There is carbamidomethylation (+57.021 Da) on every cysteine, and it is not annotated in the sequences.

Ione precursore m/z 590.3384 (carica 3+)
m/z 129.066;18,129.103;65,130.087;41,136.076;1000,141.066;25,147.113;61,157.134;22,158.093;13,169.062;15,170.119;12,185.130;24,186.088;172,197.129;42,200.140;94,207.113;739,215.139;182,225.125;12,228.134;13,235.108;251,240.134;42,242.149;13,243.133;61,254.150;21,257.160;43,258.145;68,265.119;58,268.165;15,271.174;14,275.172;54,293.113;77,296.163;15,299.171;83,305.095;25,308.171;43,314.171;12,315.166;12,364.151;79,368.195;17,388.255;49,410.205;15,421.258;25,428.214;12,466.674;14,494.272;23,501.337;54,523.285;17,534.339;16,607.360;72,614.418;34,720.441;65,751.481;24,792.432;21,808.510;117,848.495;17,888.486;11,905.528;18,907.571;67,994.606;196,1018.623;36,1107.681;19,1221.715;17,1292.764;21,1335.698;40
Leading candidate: AYEIANISVGHLLIQK, 99%
Mods: none | Elemental formula: C81H133N21O23 | Source protein: MOB2 protein (SMACR_04592, A0A8S9A766) | Location: 319-334
Interpreted peaks:
129.103: y1-H2O
130.087: y1-NH3
136.076: imm Y
147.113: y1
157.134: IA-CO internal
158.093: AN-CO internal
185.130: IA internal
186.088: AN internal
200.140: NI-CO internal
207.113: a2
215.139: EI-CO internal
225.125: EI-H2O internal
228.134: NI internal
235.108: b2
242.149: IQ internal
243.133: EI internal
257.160: y2-H2O
258.145: y2-NH3
265.119: YE-CO internal
275.172: y2
293.113: YE internal
296.163: EIA-H2O internal
299.171: IAN internal
308.171: GHL internal
314.171: EIA internal
315.166: NIS internal
364.151: b3
388.255: y3
421.258: GHLL internal
428.214: EIAN internal
501.337: y4
614.418: y5
751.481: y6
808.510: y7
907.571: y8
994.606: y9
1107.681: y10
1221.715: y11
1292.764: y12

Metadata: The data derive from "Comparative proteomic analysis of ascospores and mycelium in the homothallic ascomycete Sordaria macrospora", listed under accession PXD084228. This one is from Sordaria macrospora. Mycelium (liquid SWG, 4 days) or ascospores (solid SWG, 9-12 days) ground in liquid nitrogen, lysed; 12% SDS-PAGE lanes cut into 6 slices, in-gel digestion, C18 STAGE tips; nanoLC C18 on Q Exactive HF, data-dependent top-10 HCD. Sample conditions: genotype: wild type; medium: SWG medium. Peptides were produced with trypsin as the protease. Run on Q Exactive HF, fragmented with HCD.